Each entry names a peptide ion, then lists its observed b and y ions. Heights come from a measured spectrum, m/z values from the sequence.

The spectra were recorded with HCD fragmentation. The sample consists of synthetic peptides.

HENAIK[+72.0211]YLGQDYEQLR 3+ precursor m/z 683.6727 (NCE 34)
175.119	194	y1
267.109	92	b2
288.203	66	y2
354.687	7	y5^2
381.152	57	b3
383.198	201	b6^2
416.262	127	y3
452.189	227	b4
464.730	30	b7^2
545.304	146	y4
561.283	6	y9^2
565.273	465	b5
708.367	400	y5
765.389	522	b6
799.415	5	y12^2
823.394	389	y6
928.452	406	b7
951.453	177	y7
1008.474	999	y8
1041.536	54	b8
1098.558	26	b9
1121.559	222	y9
1284.622	156	y10
1341.643	10	b11
1484.738	14	y11

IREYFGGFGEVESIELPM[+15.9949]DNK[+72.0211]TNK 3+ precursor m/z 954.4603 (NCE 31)
147.113	984	y1
261.156	125	y2
362.203	66	y3
399.235	90	b3
469.716	10	y7^2
514.253	164	b9^2
518.242	426	y8^2
562.298	93	b4
574.784	112	y9^2
578.775	80	b10^2
676.362	144	y5
692.830	41	b12^2
709.367	210	b5
736.346	150	b13^2
766.388	37	b6
791.389	151	y6
823.410	79	b7
857.410	132	b15^2
946.451	198	y16^2
970.478	167	b8
1027.500	215	b9
1035.478	999	y8
1148.562	140	y9
1156.542	427	b10
1250.589	37	b21^2
1255.611	83	b11
1277.604	142	y10
1384.653	84	b12
1471.685	82	b13
1584.769	38	b14
1705.831	26	y14
1713.812	183	b15
1826.896	12	b16

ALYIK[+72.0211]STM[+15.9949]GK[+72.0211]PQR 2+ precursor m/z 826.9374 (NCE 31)
175.119	609	y1
185.128	327	b2
348.192	808	b3
400.230	999	y3
461.276	60	b4
527.268	7	b9^2
600.346	27	y4
653.345	29	y10^2
657.368	330	y5
661.392	41	b5
804.403	112	y6
905.451	172	y7
992.483	506	y8
996.507	115	b8
1192.599	192	y9
1253.645	58	b10
1305.683	46	y10

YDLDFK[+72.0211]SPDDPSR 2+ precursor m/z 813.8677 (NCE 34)
175.119	90	y1
262.151	17	y2
279.098	311	b2
343.659	5	y6^2
359.204	999	y3
392.182	42	b3
474.231	186	y4
507.209	113	b4
560.767	11	y9^2
589.258	34	y5
654.277	21	b5
686.310	392	y6
773.342	663	y7
854.393	8	b6
973.458	339	y8
1120.527	247	y9
1235.554	215	y10
1348.638	47	y11
1463.665	31	y12

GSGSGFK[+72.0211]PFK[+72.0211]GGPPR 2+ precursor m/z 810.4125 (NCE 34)
145.061	33	b2
175.119	163	y1
202.082	47	b3
272.172	41	y2
369.224	75	y3
483.267	163	y5
493.204	72	b6
683.383	81	y6
927.505	999	y8
1127.621	100	y9

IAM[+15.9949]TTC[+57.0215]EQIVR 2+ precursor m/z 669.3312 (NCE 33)
175.119	959	y1
185.128	999	b2
274.187	638	y2
332.164	361	b3
387.271	436	y3
433.212	73	b4
515.330	637	y4
644.373	703	y5
1153.534	189	y9

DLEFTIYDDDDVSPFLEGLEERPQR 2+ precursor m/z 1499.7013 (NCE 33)
175.119	241	y1
229.118	144	b2
358.161	231	b3
400.230	259	y3
556.331	198	y4
606.277	150	b5
685.374	149	y5
719.361	103	b6
735.889	152	y12^2
779.405	178	y13^2
828.939	999	y14^2
886.452	590	y15^2
943.966	481	y16^2
984.522	203	y8
1001.479	627	y17^2
1321.125	111	y22^2
1442.188	302	y24^2